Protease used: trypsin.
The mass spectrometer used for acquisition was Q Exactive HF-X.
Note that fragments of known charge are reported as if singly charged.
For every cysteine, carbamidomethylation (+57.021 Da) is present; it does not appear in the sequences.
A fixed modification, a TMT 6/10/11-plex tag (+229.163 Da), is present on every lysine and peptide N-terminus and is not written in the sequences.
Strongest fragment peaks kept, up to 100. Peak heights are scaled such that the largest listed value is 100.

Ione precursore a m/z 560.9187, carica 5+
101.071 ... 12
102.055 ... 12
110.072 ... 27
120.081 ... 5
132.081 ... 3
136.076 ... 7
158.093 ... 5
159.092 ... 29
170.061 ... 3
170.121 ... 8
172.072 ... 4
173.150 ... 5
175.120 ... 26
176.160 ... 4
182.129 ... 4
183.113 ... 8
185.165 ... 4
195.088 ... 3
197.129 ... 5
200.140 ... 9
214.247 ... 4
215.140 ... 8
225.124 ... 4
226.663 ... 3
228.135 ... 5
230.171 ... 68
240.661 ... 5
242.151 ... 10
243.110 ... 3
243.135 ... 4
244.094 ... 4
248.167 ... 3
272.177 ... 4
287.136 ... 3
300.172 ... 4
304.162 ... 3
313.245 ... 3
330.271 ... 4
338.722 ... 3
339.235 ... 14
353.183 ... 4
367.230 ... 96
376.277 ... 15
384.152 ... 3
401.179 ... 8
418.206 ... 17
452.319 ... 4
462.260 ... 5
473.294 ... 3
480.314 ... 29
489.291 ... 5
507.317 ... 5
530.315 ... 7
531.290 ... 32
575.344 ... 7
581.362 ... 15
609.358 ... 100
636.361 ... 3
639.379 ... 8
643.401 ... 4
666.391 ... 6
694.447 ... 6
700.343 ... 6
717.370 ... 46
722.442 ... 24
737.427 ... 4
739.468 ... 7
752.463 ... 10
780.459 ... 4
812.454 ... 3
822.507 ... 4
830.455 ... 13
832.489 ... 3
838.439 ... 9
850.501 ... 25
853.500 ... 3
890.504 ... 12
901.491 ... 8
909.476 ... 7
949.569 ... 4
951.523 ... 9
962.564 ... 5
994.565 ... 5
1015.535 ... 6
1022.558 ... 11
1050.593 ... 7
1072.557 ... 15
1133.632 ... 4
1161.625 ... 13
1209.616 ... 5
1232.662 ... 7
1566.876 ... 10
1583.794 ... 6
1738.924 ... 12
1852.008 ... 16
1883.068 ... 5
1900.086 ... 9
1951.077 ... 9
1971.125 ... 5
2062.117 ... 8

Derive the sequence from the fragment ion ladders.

At charge 5+, a precursor m/z of 560.9187 gives a neutral mass of 2799.557 Da.

y ladder as read from the C-terminus, with water plus a proton (19.018) as the base:
y1 175.120: +156.102 = R
y2 304.162: +129.042 = E
y3 418.206: +114.044 = N
y4 531.290: +113.084 = L/I
y5 717.370: +186.080 = W
y6 830.455: +113.085 = L/I
y7 901.491: +71.036 = A
y8 1015.535: +114.044 = N
y9 1072.557: +57.022 = G
y10 1209.616: +137.059 = H
y11 1566.876: +357.260 = K(+229.16)
y13 1738.924: +172.048 = a gap that may be D + G (this step gives no order)
y14 1852.008: +113.084 = L/I
y15 1951.077: +99.069 = V
Subtract the last y ion from the whole peptide (MH+): 849.49 = an open gap

With a proton (1.007) as the starting point, the b ladder from the N-terminus reads:
b1 367.230: +366.223 = H with the terminal +229.16
b2 480.314: +113.084 = L/I
b3 609.358: +129.044 = E
b4 722.442: +113.084 = L/I
b5 850.501: +128.059 = Q
b6 949.569: +99.068 = V
b ion 1900.086: +950.517 = an open gap
b ion 1971.125: +71.039 = A

What the steps support is HLELQVL[gap 172.048]KHGNALWLNER; they leave the rest open. I and L are not distinguished.

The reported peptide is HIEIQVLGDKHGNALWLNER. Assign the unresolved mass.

GD accounts for the 172.048 gap (calc. 172.048).
The peptide's calculated mass is 2799.555 Da.

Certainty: 99%
Assigned peaks:
- 101.071: immonium Q
- 102.055: immonium E
- 110.072: immonium H
- 158.093: y1-NH3
- 159.092: immonium W
- 172.072: int GN
- 175.120: y1
- 195.088: int HG
- 200.140: int QV-CO
- 215.140: int IE-CO
- 225.124: int IE-H2O
- 228.135: int QV
- 230.171: intact tag
- 240.661: b2^2+
- 242.151: int IQ
- 243.110: int GNA
- 243.135: int IE
- 244.094: int NE
- 272.177: int LW-CO
- 287.136: y2-NH3
- 300.172: int LW
- 304.162: y2
- 339.235: a1
- 367.230: b1
- 401.179: y3-NH3
- 418.206: y3
- 452.319: a2
- 473.294: int DK
- 480.314: b2
- 530.315: int GDK
- 531.290: y4
- 581.362: a3
- 609.358: b3
- 643.401: int LGDK
- 666.391: int KHGN
- 694.447: a4
- 700.343: y5-NH3
- 717.370: y5
- 722.442: b4
- 822.507: a5
- 830.455: y6
- 832.489: b5-H2O
- 850.501: b5
- 901.491: y7
- 949.569: b6
- 1015.535: y8
- 1072.557: y9
- 1209.616: y10
- 1566.876: y11
- 1738.924: y13
- 1852.008: y14
- 1883.068: b13-NH3
- 1900.086: b13
- 1951.077: y15
- 1971.125: b14
- 2062.117: y16-NH3